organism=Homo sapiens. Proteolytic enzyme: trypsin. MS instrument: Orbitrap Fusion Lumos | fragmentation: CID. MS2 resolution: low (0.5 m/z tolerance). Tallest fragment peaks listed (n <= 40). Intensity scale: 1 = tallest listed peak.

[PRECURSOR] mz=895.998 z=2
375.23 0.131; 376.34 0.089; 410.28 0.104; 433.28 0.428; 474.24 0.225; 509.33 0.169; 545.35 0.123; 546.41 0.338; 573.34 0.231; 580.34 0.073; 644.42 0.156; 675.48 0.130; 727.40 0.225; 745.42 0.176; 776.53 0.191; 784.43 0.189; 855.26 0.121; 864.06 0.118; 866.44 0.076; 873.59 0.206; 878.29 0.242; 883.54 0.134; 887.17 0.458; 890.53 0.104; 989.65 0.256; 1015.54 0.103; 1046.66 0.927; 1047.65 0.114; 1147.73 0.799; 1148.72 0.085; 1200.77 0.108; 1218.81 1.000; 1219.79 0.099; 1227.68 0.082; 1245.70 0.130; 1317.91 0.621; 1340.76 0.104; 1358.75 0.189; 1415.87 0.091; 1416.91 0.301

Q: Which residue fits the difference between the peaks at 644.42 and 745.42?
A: The residue mass of threonine (T) is 101.05, which matches the gap of 101.00.

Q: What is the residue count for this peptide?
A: A total of 16 residues.

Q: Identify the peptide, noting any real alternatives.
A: AM[+15.9949]GVVVATGVNTEIGK[+229.1629] (99%)

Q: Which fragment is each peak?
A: 375.23 b4, 376.34 y1, 433.28 y2, 474.24 b5, 545.35 a6, 546.41 y3, 573.34 b6, 644.42 b7, 675.48 y4, 727.40 b8-H2O, 745.42 b8, 776.53 y5, 784.43 b9-H2O, 873.59 y6-NH3 or a10, 883.54 b10-H2O, 887.17 precursor-H2O(2+), 890.53 y6, 989.65 y7, 1015.54 b11, 1046.66 y8, 1047.65 y8 13C, 1147.73 y9, 1148.72 y9 13C, 1200.77 y10-H2O, 1218.81 y10, 1219.79 y10 13C, 1227.68 b13-H2O, 1245.70 b13, 1317.91 y11, 1340.76 b14-H2O, 1358.75 b14, 1415.87 b15, 1416.91 y12

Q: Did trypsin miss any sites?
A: It has none.